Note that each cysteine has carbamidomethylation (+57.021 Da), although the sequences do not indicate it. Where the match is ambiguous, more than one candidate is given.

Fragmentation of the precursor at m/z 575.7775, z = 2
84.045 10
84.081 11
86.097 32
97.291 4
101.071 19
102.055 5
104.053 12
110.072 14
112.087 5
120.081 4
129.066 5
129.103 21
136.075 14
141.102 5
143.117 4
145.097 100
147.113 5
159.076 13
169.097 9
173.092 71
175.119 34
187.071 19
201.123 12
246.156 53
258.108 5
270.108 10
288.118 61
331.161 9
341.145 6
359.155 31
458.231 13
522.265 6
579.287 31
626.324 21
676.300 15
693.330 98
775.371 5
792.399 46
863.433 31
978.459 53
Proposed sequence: TADAVNGFEAR
Confidence in the match: near certain, 99%
Calculated monoisotopic mass: 1149.5415 Da
Precursor mass error: -0.9 ppm
Share of listed intensity explained: 78%
Bonds covered: 8 of 10
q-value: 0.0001
Organism: Toxoplasma gondii
Neutral mass: 1149.540 Da
Order taken from the database: T1-A2, F8-E9
Peaks accounted for:
84.045 10 E-H2O immonium
84.081 11 n/a
86.097 32 n/a
97.291 4 n/a
101.071 19 n/a
102.055 5 E immonium
104.053 12 n/a
110.072 14 n/a
112.087 5 R-NH3 immonium
120.081 4 F immonium
129.066 5 n/a
129.103 21 n/a
136.075 14 n/a
141.102 5 n/a
143.117 4 n/a
145.097 100 a2
147.113 5 n/a
159.076 13 int. AD-CO
169.097 9 n/a
173.092 71 b2
175.119 34 y1
187.071 19 int. AD
201.123 12 n/a
246.156 53 y2
258.108 5 int. ADA
270.108 10 b3-H2O
288.118 61 b3
331.161 9 a4
341.145 6 b4-H2O
359.155 31 b4
458.231 13 n/a
522.265 6 y4
579.287 31 y5
626.324 21 n/a
676.300 15 y6-NH3
693.330 98 y6
775.371 5 y7-NH3
792.399 46 y7
863.433 31 y8
978.459 53 y9

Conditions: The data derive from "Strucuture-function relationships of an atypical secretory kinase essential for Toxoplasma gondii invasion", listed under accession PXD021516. The sample under study is from Toxoplasma gondii GT1. Proteins were subjected to digestion with trypsin. What were the spectra measured on? Q Exactive Plus.